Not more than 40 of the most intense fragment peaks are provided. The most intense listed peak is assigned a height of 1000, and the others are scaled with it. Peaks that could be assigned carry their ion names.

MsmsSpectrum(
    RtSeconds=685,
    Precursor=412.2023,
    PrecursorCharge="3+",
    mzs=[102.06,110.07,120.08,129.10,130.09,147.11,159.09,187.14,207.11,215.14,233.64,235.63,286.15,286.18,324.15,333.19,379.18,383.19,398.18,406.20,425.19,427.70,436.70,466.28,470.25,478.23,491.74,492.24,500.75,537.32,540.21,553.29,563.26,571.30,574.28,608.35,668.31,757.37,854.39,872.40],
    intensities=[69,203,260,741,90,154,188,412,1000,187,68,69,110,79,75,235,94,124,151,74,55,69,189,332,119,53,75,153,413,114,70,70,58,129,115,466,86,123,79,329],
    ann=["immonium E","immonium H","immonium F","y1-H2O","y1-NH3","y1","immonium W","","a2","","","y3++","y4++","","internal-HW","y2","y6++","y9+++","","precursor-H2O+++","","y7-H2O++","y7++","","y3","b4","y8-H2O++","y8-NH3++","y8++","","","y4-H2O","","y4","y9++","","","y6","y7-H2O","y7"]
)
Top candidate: SFKDGETHWK
Assignment confidence: 0.99
Runners-up: none found
PTMs: none | Chemical formula: C56H79N15O17 | Calculated monoisotopic mass: 1233.5778 Da | From protein: Dissimilatory sulfite reductase alpha subunit (SAMN02745219_00872, A0A1M6D9M2) | Position in protein: 91-100 | Peptide ends: one end was not made by the enzyme | Order not shown by the fragments: G5-E6

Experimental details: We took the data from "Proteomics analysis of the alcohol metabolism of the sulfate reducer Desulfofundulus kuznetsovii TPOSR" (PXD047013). The biological source of the sample is Desulfofundulus sp. TPOSR. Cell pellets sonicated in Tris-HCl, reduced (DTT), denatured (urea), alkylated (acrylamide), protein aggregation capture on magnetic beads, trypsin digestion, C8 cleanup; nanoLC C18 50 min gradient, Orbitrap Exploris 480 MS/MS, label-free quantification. Conditions of this sample: strain: TPOSR (DSM 110707); genome: GCF_011393055.1; material: cells; treatment: methanol (20 mM) as electron donor; time: mid-exponential phase. Peptides were generated by digestion with trypsin. Note that the data were acquired on Orbitrap Exploris 480 with HCD fragmentation.